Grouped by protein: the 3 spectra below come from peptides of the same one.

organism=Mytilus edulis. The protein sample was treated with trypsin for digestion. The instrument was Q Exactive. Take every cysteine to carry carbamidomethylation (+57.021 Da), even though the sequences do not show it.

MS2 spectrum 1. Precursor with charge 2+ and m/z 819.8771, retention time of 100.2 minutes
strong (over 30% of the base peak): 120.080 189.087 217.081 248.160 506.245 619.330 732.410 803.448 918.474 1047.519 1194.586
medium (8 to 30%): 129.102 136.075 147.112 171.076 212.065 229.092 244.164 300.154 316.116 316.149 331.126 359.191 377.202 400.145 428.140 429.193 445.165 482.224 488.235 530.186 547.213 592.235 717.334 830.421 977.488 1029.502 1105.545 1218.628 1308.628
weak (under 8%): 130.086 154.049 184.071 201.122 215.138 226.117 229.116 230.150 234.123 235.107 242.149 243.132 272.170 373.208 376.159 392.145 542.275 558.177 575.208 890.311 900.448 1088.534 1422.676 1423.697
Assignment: SENNFEDALIEETK
Reliability: very high
Fragment assignments: 147.112 [y1] | 248.160 [y2] | 377.202 [y3] | 506.245 [y4] | 619.330 [y5] | 732.410 [y6] | 803.448 [y7] | 918.474 [y8] | 1047.519 [y9] | 1194.586 [y10] | 1308.628 [y11] | 1422.676 [y12] | 217.081 [b2] | 331.126 [b3] | 445.165 [b4] | 592.235 [b5] | 129.102 [y1-H2O] | 130.086 [y1-NH3] | 230.150 [y2-H2O] | 359.191 [y3-H2O] | 488.235 [y4-H2O] | 1029.502 [y9-H2O] | 428.140 [b4-NH3] | 575.208 [b5-NH3] | 890.311 [b8-NH3] | 189.087 [a2] | 215.138 [internal IE-CO] | 229.092 [internal NN] | 243.132 [internal IE] | 300.154 [internal DAL] | 316.116 [internal EDA] | 376.159 [internal NNF] | 392.145 [internal FED] | 120.080 [imm. F]

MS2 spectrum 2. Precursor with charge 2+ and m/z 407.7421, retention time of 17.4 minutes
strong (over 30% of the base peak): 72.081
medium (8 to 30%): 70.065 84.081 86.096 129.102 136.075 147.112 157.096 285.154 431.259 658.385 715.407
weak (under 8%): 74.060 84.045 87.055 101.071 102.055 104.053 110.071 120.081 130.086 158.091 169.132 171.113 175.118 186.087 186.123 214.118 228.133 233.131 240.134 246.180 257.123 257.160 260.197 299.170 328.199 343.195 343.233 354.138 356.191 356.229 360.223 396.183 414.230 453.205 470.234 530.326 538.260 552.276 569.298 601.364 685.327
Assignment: VGGAVANVK
Reliability: very high
Fragment assignments: 147.112 [y1] | 246.180 [y2] | 360.223 [y3] | 431.259 [y4] | 530.326 [y5] | 601.364 [y6] | 658.385 [y7] | 715.407 [y8] | 157.096 [b2] | 214.118 [b3] | 285.154 [b4] | 569.298 [b7] | 130.086 [y1-NH3] | 343.195 [y3-NH3] | 414.230 [y4-NH3] | 552.276 [b7-NH3] | 129.102 [a2] | 186.123 [a3] | 257.160 [a4] | 158.091 [internal AN-CO] | 171.113 [internal AV] | 186.087 [internal AN] | 228.133 [internal GAV] | 299.170 [internal GAVA] | 356.191 [internal AVAN] | 72.081 [imm. V] | 84.081 [imm. K-NH3] | 87.055 [imm. N]

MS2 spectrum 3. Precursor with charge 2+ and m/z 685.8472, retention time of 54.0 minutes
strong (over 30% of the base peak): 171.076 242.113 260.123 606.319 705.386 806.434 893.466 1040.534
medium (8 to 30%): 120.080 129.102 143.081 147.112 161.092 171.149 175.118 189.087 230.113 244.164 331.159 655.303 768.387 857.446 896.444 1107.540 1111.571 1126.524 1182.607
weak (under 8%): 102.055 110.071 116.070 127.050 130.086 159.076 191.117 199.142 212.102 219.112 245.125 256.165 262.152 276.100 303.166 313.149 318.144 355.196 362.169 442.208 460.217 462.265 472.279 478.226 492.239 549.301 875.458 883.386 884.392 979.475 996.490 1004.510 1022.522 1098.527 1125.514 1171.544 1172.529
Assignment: TSAAFSTVGSTVSR
Reliability: very high
Fragment assignments: 175.118 [y1] | 262.152 [y2] | 462.265 [y4] | 549.301 [y5] | 606.319 [y6] | 705.386 [y7] | 806.434 [y8] | 893.466 [y9] | 1040.534 [y10] | 1111.571 [y11] | 1182.607 [y12] | 189.087 [b2] | 260.123 [b3] | 331.159 [b4] | 478.226 [b5] | 245.125 [y2-NH3] | 875.458 [y9-H2O] | 1022.522 [y10-H2O] | 171.076 [b2-H2O] | 242.113 [b3-H2O] | 313.149 [b4-H2O] | 460.217 [b5-H2O] | 161.092 [a2] | 303.166 [a4] | 143.081 [internal AA] | 159.076 [internal SA] | 191.117 [internal AF-CO] | 212.102 [internal SAA-H2O] | 219.112 [internal AF] | 230.113 [internal SAA] | 120.080 [imm. F]

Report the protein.
Tumor protein D54 (MEDL_47213, A0A8S3TM87).

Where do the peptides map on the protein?
TSAAFSTVGSTVSR (166-179), VGGAVANVK (197-205), SENNFEDALIEETK (213-226).

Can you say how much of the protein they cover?
15% coverage, from 37 of 244 residues.